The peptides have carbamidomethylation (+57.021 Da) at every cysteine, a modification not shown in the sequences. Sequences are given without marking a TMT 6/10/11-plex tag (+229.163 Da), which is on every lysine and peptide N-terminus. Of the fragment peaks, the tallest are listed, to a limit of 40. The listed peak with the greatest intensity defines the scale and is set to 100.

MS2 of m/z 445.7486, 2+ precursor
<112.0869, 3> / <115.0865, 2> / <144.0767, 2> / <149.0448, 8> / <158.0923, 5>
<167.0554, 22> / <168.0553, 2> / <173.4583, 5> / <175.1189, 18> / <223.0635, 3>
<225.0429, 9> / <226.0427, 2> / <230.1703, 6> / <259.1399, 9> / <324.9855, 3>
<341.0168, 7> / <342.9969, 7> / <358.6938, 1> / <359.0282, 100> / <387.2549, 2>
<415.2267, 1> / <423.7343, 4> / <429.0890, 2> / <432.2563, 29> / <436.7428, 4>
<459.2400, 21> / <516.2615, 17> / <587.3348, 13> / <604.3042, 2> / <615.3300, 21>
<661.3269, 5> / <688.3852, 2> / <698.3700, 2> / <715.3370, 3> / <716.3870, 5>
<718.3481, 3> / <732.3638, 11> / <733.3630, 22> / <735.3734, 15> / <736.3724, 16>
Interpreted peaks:
175.1189	y1
432.2563	y4
604.3042	y6
459.2400	b3
516.2615	b4
615.3300	b5
158.0923	y1-NH3
259.1399	y2-NH3
415.2267	y4-NH3
698.3700	b6-H2O
587.3348	a5
436.7428	p-H2O++
112.0869	Imm-R-NH3
230.1703	cleaved tag
Leading candidate: GGDGVTR
Confidence: very strong, 99%
Modifications: only the fixed ones
Elemental formula: C33[13C]4H64N11[15N]O13
Mass error: +0.7 ppm
Share of listed intensity explained: 36%
Source protein: 5-oxoprolinase (OPLAH, O14841)
Residues: 1176-1182
Order not fixed by the main ion series: G2-D3

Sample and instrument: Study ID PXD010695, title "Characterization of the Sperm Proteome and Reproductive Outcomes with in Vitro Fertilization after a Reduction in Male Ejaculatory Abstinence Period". Source species: Homo sapiens. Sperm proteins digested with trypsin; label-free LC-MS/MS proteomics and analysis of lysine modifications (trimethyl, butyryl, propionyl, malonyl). Sample details: material: sperm from semen; clinical group: normal. Peptides were generated by digestion with trypsin. The instrument was Orbitrap Fusion, and the fragmentation method was HCD.